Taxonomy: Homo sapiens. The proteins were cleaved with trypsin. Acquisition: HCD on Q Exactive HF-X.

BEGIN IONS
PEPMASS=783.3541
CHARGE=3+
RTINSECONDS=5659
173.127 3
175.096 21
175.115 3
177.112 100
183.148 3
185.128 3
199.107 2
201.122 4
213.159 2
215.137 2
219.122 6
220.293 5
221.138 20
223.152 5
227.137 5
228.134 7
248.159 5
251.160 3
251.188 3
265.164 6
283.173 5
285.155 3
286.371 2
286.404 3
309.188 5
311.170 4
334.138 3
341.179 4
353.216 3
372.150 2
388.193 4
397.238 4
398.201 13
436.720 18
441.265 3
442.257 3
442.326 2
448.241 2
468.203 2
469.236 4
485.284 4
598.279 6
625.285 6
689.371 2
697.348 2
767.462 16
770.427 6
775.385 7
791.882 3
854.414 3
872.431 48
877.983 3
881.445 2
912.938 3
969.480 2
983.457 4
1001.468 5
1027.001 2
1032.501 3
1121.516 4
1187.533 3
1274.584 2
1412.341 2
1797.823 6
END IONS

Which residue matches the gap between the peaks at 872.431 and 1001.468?
They sit 129.037 apart, and that matches glutamate (E) (residue mass 129.043).

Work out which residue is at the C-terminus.
It is lysine (K).

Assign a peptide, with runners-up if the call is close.
[+42.0106]-ALNGAEVDDFSWEPPTEAETK, probability 99%

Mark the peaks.
227.137 [b2]; 248.159 [y2]; 285.155 [int LNG]; 341.179 [b3]; 372.150 [int NGAE]; 388.193 [y7(2+)]; 398.201 [b4]; 436.720 [y8(2+)]; 448.241 [y4]; 469.236 [b5]; 598.279 [b6]; 697.348 [b7]; 775.385 [y7]; 854.414 [y8-H2O]; 872.431 [y8]; 983.457 [y9-H2O]; 1001.468 [y9]; 1274.584 [y11]

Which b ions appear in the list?
b2, b3, b4, b5, b6 and b7.

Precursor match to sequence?
Calculation gives m/z 783.3570, hence an error of -3.7 ppm.

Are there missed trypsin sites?
No missed sites.